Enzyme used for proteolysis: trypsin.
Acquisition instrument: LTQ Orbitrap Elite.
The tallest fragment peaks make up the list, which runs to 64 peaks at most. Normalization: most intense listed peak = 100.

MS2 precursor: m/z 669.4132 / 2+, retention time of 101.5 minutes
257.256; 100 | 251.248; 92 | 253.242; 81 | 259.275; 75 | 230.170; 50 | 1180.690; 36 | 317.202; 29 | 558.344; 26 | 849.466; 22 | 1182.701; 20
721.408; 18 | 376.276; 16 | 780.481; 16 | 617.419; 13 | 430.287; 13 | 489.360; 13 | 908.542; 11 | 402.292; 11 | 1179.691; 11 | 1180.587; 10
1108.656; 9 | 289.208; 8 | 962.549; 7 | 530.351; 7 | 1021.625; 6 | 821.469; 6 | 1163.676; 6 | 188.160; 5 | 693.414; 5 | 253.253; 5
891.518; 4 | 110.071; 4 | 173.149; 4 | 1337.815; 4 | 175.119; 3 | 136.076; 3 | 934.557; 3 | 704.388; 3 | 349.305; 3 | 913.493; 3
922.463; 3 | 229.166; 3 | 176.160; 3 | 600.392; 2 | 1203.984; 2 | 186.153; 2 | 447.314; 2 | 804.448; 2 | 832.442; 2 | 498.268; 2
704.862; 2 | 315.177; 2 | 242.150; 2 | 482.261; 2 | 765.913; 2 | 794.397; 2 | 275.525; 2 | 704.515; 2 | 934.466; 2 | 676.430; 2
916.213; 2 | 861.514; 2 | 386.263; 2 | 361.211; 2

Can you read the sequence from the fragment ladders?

The precursor at m/z 669.4132, charge 2+, has a neutral mass of 1336.812 Da.

Reading from the C-terminal end, the y series starts at water plus a proton (19.018):
y1 376.276: +357.258 = K(+229.16)
y2 489.360: +113.084 = L/I
y3 617.419: +128.059 = Q
y4 780.481: +163.062 = Y
y5 908.542: +128.061 = Q
y6 1021.625: +113.083 = L/I
Gap from the last y ion to MH+: 316.19 = S with the terminal +229.16

For the b series, read from the N-terminus and start from a proton (1.007):
b1 317.202: +316.195 = S with the terminal +229.16
b2 430.287: +113.085 = L/I
b3 558.344: +128.057 = Q
b4 721.408: +163.064 = Y
b5 849.466: +128.058 = Q
b6 962.549: +113.083 = L/I
The whole peptide (MH+ - H2O) lies 357.26 above the last b ion, matching K(+229.16)

Spectrum assigned to [TMT6plex]-SIQYQLK[TMT6plex] (calc. 1336.812 Da). Note that the steps do not separate L from I.

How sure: confident
Annotated peaks: {"136.076": "imm(Y)", "230.170": "tag ion", "289.208": "a1+", "317.202": "b1+", "376.276": "y1+", "402.292": "a2+", "430.287": "b2+", "489.360": "y2+", "530.351": "a3+", "558.344": "b3+", "600.392": "y3-NH3+", "617.419": "y3+", "693.414": "a4+", "704.388": "b4-NH3+", "721.408": "b4+", "780.481": "y4+", "821.469": "a5+", "832.442": "b5-NH3+", "849.466": "b5+", "891.518": "y5-NH3+", "908.542": "y5+", "934.557": "a6+", "962.549": "b6+", "1021.625": "y6+", "1337.815": "p+"}